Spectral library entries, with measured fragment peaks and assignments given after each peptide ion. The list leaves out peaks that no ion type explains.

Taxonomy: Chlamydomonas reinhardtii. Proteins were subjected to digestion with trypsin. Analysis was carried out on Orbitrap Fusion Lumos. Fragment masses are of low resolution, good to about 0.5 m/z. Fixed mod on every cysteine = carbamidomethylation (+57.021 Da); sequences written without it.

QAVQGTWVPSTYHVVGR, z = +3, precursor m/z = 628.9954
157.08/1331 y1-H2O
159.09/3120 W immonium
172.14/1043 a2
175.13/1033 y1
183.12/865 b2-NH3
200.10/1462 b2
281.16/1001 b3-H2O
299.16/1006 b3
331.24/760 y3
410.24/1030 b4-NH3
412.21/1132 y4-H2O
416.17/789 y7++
430.31/1599 y4
467.24/673 b5-NH3
508.35/4033 y9++
567.32/2854 y5
730.36/1130 y6
831.44/842 y7
918.43/1943 y8
919.44/901 y8 isotope
998.51/918 y9-NH3
1015.55/10000 y9
1114.54/1447 y10
1115.59/851 y10 isotope
ID confidence: secure

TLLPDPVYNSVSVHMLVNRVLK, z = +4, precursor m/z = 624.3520
187.22/10000 a2
197.14/1512 b2-H2O
215.15/7832 b2
328.20/1138 b3
515.29/1832 y4
555.38/1134 y9++
629.35/1794 y5
728.42/1390 y6
798.49/2532 y14++ or y21+++
841.56/2886 y7
842.56/1740 y7 isotope
880.47/3149 y15++
929.60/1177 y16++
972.60/2126 y8
978.26/1305 y17++
1109.70/2542 y9
1110.72/1239 y9 isotope
1295.77/1377 y11
1296.72/1039 y11 isotope
ID confidence: secure